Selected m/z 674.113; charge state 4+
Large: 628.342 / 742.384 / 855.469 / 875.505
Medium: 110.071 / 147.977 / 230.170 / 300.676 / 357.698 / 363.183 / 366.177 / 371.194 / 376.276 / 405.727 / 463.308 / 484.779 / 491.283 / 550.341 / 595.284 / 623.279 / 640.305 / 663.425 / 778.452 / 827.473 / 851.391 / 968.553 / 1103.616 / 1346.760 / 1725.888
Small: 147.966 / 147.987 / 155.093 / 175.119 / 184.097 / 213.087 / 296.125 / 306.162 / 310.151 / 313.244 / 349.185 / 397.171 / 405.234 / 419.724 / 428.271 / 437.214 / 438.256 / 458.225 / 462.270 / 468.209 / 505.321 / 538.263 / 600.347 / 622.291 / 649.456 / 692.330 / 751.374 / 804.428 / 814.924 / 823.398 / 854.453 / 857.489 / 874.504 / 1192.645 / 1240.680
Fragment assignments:
376.276 y1
463.308 y2
550.341 y3
663.425 y4
778.452 y5
875.505 y6
438.256 y6^2
1103.616 y7
1240.680 y8
814.924 y12^2
1725.888 y13
491.283 b2
628.342 b3
742.384 b4
855.469 b5
968.553 b6
484.779 b6^2
857.489 y6-H2O
306.162 b3-NH3^2
363.183 b4-NH3^2
419.724 b5-NH3^2
600.347 a3
827.473 a5
213.087 int PD
310.151 int TAH
366.177 int HK[+100.0160]
437.214 int AHK[+100.0160]
538.263 int TAHK[+100.0160]
623.279 int PSETAH
110.071 imm(H)
230.170 cleaved tag
Call: [+229.1629]-FNHNLLPSETAHK[+100.0160]PDLSSK[+229.1629]
How sure: fairly high, 90%
Next best: none in contention
Formula: C114[13C]8H191N29[15N]2O37
Calculated mass: 2692.4226 Da
Share of listed intensity explained: 74%
Backbone bonds with an ion: 14 of 18
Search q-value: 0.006
Neutral mass: 2692.423 Da
Stretches of unproven order: F1-N2, S8-A11

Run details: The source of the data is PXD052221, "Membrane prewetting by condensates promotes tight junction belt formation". The sample was obtained from Canis lupus familiaris. Recorded for this sample: strain: MDCK-II. Protein cleavage by trypsin. The data come from Orbitrap Fusion Lumos.